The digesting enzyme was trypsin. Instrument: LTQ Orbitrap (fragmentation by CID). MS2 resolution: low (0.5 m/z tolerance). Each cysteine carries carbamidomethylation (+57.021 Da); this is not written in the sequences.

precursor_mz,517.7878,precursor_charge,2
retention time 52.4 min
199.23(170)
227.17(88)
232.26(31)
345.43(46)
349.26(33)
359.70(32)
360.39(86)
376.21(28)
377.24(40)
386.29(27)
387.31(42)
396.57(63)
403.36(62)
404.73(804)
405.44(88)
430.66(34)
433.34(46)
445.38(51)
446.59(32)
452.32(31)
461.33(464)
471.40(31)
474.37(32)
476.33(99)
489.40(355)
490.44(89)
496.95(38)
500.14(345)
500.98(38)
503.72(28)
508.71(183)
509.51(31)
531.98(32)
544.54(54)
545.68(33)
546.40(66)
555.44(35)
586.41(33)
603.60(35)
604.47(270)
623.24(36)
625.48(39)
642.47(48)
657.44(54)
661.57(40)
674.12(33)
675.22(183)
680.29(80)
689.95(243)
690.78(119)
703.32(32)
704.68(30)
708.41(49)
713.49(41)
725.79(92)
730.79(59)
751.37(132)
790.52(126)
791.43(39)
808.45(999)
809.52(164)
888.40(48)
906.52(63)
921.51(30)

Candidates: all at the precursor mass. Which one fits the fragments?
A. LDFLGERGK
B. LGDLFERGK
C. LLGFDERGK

Answer: C, LLGFDERGK. Ion matches (b and y): 9 for A, 7 for B and 13 for C.

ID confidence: 99%
Identified fragments: y3 at 360.39, y4 at 489.40, y5 at 604.47, y6 at 751.37, y7 at 808.45, y7^2+ at 404.73, y8 at 921.51, y8^2+ at 461.33, b2 at 227.17, b5 at 546.40, b6 at 675.22, b8 at 888.40, y4-18 at 471.40, y5-18 at 586.41, y7-18 at 790.52, b6-18 at 657.44, a2 at 199.23, precursor-18^2+ at 508.71, y4 iso1 at 490.44, y7 iso1 at 809.52